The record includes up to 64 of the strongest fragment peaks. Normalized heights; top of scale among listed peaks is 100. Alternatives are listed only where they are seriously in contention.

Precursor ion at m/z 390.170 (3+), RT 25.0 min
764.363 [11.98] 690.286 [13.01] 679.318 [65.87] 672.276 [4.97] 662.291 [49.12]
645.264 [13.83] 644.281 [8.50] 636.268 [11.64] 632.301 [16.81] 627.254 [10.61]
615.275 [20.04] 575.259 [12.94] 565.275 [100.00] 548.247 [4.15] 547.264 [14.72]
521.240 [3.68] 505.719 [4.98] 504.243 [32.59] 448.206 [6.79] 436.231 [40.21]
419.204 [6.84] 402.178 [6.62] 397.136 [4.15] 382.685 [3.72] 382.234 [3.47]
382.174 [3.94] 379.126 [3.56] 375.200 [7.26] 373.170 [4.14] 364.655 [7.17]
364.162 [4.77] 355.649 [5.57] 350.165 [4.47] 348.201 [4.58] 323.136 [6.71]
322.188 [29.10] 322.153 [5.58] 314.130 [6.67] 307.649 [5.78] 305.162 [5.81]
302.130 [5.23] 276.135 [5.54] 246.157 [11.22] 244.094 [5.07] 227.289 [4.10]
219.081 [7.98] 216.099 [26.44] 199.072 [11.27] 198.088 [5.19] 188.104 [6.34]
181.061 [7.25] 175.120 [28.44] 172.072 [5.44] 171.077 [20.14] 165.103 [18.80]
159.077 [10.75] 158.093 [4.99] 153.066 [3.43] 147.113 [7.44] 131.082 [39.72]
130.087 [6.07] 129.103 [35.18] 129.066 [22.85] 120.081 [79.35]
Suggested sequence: SADMKDDMQK, 0.90
PTMs: none
Explained intensity: 15%
Backbone bonds with an ion: 6 of 9
Precursor neutral mass: 1167.488 Da
Fragment assignments:
- y1-H2O, 129.103
- y1-NH3, 130.087
- a2, 131.082
- y1, 147.113
- b2, 159.077
- y6++, 382.685
- y7++, 448.206
- y8++, 505.719
- y4, 521.240
- y5, 636.268
- y6, 764.363

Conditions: Sample source (organism): Arabidopsis thaliana. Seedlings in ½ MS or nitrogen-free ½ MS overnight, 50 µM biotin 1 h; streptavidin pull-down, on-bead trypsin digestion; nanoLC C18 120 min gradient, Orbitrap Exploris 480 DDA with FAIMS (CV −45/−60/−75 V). Recorded for this sample: strain: Col-0; material: seedlings, 7-day-old; extract: streptavidin pull-down of biotinylated proteins, on-bead trypsin digest. Digested with trypsin. Acquisition: HCD on Orbitrap Exploris 480.